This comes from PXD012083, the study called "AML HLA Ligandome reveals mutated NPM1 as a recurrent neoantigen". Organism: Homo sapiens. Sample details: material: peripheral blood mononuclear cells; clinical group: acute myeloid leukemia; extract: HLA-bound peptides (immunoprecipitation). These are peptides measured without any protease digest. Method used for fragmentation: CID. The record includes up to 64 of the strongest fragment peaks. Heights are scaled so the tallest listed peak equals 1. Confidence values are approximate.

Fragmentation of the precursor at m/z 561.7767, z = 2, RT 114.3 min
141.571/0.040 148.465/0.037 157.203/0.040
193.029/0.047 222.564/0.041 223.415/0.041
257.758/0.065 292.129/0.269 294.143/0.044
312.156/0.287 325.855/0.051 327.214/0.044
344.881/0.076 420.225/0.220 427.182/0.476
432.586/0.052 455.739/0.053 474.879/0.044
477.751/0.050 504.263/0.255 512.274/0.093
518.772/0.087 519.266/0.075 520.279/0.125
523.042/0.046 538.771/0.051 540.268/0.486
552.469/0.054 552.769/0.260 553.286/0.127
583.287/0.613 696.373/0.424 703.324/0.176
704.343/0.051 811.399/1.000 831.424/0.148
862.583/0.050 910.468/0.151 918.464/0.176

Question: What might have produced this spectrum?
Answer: DPVDIYKSW
Probability: 99%

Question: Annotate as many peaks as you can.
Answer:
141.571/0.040 [?] 148.465/0.037 [?] 157.203/0.040 [?]
193.029/0.047 [?] 222.564/0.041 [?] 223.415/0.041 [?]
257.758/0.065 [?] 292.129/0.269 [y2] 294.143/0.044 [b3-H2O]
312.156/0.287 [b3] 325.855/0.051 [?] 327.214/0.044 [?]
344.881/0.076 [?] 420.225/0.220 [y3] 427.182/0.476 [b4]
432.586/0.052 [?] 455.739/0.053 [y7²⁺] 474.879/0.044 [?]
477.751/0.050 [?] 504.263/0.255 [y8²⁺] 512.274/0.093 [a5]
518.772/0.087 [?] 519.266/0.075 [?] 520.279/0.125 [internal DIYK]
523.042/0.046 [?] 538.771/0.051 [?] 540.268/0.486 [b5]
552.469/0.054 [?] 552.769/0.260 [parent-H2O²⁺] 553.286/0.127 [?]
583.287/0.613 [y4] 696.373/0.424 [y5] 703.324/0.176 [b6]
704.343/0.051 [?] 811.399/1.000 [y6] 831.424/0.148 [b7]
862.583/0.050 [?] 910.468/0.151 [y7] 918.464/0.176 [b8]